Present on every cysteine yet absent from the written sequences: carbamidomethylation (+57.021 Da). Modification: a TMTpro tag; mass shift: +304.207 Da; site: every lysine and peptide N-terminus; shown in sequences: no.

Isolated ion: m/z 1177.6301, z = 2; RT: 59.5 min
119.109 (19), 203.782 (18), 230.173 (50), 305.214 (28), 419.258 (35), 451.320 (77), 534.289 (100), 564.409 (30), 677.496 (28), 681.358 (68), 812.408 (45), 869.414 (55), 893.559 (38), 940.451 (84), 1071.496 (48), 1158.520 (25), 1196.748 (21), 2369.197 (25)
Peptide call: NDFMGAMSFGVSELLK
Est. probability: 0.99
Modifications: only the fixed ones | Elemental formula: C93[13C]14H170N20[15N]4O30S2 | Calculated monoisotopic mass: 2353.2307 Da | Matched intensity: 83% | Bond coverage: 12 of 15 | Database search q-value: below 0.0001 | Protein match: Protein kinase C gamma type (Prkcg, P63318) | Location: 253-268 | Species: Mus musculus | Measured neutral mass: 2353.246 Da
Peak labels:
  534.29 b2
  940.45 b6
  451.32 y1
  681.36 b3
  869.41 b5
  1071.50 b7
  812.41 b4
  893.56 y5
  419.26 b1
  564.41 y2
  305.21 intact tag
  677.50 y3
  1158.52 b8

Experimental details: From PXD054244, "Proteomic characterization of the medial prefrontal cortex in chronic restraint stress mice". The biological source of the sample is Mus musculus. The sample: material: medial prefrontal cortex. Digestion of the proteins employed trypsin. Tandem mass spectra were obtained on Orbitrap Fusion Lumos.